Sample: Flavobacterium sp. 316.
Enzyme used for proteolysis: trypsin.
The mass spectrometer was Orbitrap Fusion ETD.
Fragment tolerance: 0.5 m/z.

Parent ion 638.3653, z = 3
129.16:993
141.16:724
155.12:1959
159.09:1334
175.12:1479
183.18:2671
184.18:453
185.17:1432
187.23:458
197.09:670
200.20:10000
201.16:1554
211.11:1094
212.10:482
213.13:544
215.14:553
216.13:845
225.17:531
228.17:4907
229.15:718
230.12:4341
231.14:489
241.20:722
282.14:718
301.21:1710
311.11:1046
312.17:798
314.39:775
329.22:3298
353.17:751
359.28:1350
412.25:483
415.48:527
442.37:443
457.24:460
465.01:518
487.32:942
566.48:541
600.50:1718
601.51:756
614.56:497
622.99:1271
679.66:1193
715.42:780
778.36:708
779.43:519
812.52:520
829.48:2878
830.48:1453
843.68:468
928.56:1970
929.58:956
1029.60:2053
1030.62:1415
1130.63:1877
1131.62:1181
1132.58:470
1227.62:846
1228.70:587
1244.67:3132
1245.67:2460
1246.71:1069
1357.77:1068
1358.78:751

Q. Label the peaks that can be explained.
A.
* 175.12 = y1+ +R
* 359.28 = y3+ +AI
* 487.32 = y4+ +K
* 600.50 = y5+ +L
* 715.42 = y6+ +D
* 829.48 = y7+ +N
* 928.56 = y8+ +V
* 465.01 = y8++
* 1029.60 = y9+ +T
* 1130.63 = y10+ +T
* 1244.67 = y11+ +N
* 622.99 = y11++
* 1357.77 = y12+ +I
* 679.66 = y12++
* 843.68 = y16++
* 228.17 = b2+ +NL
* 329.22 = b3+ +T
* 457.24 = b5+ +GA
* 812.52 = y7-NH3+
* 1227.62 = y11-NH3+
* 211.11 = b2-NH3+
* 311.11 = b3-H2O+
* 200.20 = a2+
* 301.21 = a3+
* 601.51 = y5+ 13C
* 830.48 = y7+ 13C
* 929.58 = y8+ 13C
* 1030.62 = y9+ 13C
* 1131.62 = y10+ 13C
* 1228.70 = y11-NH3+ 13C
* 1245.67 = y11+ 13C
* 1358.78 = y12+ 13C

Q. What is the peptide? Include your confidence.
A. NLTGAVINTTVNDLKAIR
Probability correct: 0.99

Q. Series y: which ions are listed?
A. y1, y3, y4, y5, y6, y7, y8, y9, y10, y11, y12 and y16.